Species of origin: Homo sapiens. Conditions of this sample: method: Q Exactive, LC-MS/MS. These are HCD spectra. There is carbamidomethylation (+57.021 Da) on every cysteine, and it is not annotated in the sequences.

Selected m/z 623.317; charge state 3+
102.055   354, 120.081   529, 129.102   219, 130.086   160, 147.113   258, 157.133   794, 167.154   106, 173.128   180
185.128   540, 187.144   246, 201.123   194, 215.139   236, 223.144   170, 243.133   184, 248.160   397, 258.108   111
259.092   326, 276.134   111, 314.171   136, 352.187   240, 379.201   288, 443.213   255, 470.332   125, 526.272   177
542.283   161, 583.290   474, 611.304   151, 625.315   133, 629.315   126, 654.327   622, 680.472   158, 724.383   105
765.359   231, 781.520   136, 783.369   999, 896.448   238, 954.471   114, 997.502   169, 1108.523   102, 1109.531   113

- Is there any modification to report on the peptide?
  The answer is no.

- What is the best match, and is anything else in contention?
  ALEEVSIETIEAGFMTK
Probability: 0.99

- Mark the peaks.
  147.113,y1
248.160,y2
379.201,y3
526.272,y4
583.290,y5
654.327,y6
783.369,y7
896.448,y8
997.502,y9
185.128,b2
314.171,b3
443.213,b4
542.283,b5
629.315,b6
129.102,y1-H2O
130.086,y1-NH3
765.359,y7-H2O
1108.523,y10-H2O
611.304,b6-H2O
724.383,b7-H2O
954.471,b9-H2O
157.133,a2
173.128,SI-CO internal
187.144,TI-CO internal
201.123,SI internal
215.139,TI internal
243.133,LE internal
258.108,EAG internal
259.092,EE internal
276.134,AGF internal
102.055,immonium E
120.081,immonium F
1109.531,y10-H2O iso1

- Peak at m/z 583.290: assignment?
  That peak, m/z 583.290, is y5: the last 5 residues (GFMTK), charge 1+.

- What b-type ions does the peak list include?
  b2, b3, b4, b5 and b6.

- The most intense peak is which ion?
  m/z 783.369 is assigned as y7, that is, the last 7 residues (EAGFMTK), charge 1+.

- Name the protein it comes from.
  Isocitrate dehydrogenase [NADP] cytoplasmic (IDH1, O75874), residues 358 to 374.